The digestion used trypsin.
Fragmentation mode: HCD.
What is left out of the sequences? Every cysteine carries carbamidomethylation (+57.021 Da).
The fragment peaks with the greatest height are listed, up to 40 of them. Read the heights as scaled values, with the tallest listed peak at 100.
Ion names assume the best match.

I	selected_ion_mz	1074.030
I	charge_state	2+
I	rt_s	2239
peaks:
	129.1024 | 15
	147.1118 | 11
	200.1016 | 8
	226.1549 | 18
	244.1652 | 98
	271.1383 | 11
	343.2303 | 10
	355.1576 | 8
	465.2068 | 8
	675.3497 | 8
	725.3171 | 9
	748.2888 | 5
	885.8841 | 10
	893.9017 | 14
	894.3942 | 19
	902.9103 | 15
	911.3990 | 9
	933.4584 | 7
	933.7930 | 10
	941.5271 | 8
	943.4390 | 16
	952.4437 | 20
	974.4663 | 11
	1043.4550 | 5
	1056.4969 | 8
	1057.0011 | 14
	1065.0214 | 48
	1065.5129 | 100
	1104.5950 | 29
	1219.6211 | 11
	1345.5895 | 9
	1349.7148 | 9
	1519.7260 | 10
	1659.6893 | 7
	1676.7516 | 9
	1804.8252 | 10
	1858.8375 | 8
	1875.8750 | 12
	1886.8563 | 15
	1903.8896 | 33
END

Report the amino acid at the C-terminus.
Lysine, symbol K.

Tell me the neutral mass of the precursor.
2146.045 Da, i.e. (m/z − 1.00728) × 2.

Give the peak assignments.
129.1024 [y1-H2O]; 147.1118 [y1]; 200.1016 [b2]; 226.1549 [y2-H2O]; 244.1652 [y2]; 271.1383 [b3]; 343.2303 [y3]; 355.1576 [b4-NH3]; 725.3171 [b7-NH3]; 893.9017 [b14-H2O(2+)]; 894.3942 [b14-NH3(2+)]; 902.9103 [b14(2+)]; 911.3990 [b8-NH3]; 941.5271 [y7]; 943.4390 [b15-H2O(2+)]; 952.4437 [b15(2+)]; 974.4663 [y15(2+)]; 1043.4550 [b9]; 1065.0214 [precursor-H2O(2+)]; 1065.5129 [precursor-NH3(2+)]; 1104.5950 [y8]; 1219.6211 [y9]; 1345.5895 [b11-NH3]; 1519.7260 [y11]; 1676.7516 [b13]; 1804.8252 [b14]; 1875.8750 [a15]; 1886.8563 [b15-NH3]; 1903.8896 [b15]

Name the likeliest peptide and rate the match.
QAATQQNWDYRWQQVPK (99%)

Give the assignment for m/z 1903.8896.
The annotation at m/z 1903.8896 is b15, which stands for the first 15 residues (QAATQQNWDYRWQQV), charge 1+.